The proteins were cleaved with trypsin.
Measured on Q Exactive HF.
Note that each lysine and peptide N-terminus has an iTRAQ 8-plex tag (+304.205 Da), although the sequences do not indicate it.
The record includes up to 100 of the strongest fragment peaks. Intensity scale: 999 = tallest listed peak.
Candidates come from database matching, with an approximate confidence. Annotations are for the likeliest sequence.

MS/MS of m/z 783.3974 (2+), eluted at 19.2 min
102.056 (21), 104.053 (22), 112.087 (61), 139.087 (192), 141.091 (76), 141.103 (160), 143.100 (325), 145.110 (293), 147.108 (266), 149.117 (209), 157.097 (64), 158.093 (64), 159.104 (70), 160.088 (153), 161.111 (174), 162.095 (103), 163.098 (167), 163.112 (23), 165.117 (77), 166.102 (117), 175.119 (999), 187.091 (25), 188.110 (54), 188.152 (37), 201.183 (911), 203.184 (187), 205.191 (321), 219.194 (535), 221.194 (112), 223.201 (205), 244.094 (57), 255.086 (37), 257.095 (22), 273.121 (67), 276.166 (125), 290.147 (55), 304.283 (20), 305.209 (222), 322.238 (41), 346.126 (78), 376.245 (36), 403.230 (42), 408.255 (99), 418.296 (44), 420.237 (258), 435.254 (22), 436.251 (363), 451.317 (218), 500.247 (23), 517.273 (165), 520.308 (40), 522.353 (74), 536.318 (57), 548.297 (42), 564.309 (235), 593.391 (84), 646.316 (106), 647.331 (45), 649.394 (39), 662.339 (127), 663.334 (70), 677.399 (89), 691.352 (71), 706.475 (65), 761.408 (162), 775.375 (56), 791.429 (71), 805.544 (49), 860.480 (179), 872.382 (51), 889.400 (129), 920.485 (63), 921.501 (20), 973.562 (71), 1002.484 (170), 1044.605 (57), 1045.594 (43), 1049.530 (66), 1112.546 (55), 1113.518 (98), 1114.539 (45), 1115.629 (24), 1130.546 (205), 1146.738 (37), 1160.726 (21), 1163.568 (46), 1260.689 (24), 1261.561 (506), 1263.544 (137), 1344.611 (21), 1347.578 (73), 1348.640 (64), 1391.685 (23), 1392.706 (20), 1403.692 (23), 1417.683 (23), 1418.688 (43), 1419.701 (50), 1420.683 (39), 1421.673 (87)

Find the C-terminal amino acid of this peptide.
That is arginine (R).

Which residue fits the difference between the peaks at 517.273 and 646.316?
The residue matching the gap of 129.043 is glutamate (E), residue mass 129.043.

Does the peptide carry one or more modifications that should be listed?
Nope.

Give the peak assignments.
175.119 → y1 +R
290.147 → y2 +D
403.230 → y3 +L
517.273 → y4 +N
646.316 → y5 +E
889.400 → y7 +NE
1002.484 → y8 +L
1130.546 → y9 +Q
436.251 → b1 +M
564.309 → b2 +Q
677.399 → b3 +L
791.429 → b4 +N
920.485 → b5 +E
1049.530 → b6 +E
1163.568 → b7 +N
1391.685 → b9 +LD
158.093 → y1-NH3
273.121 → y2-NH3
500.247 → y4-NH3
872.382 → y7-NH3
1112.546 → y9-H2O
1113.518 → y9-NH3
408.255 → a1
536.318 → a2
649.394 → a3
102.056 → imm. E
104.053 → imm. M
112.087 → imm. R-NH3

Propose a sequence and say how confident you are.
MQLNEENLDR
Match probability: 99%
Probably co-isolated: DGANVVIAAK (2+, m/z 783.48): y1 451.317, y2 522.353, b3 548.297, y3 593.391, b4 662.339, y4 706.475, b5 761.408, y5 805.544, b6 860.480, b7 973.562, b8 1044.605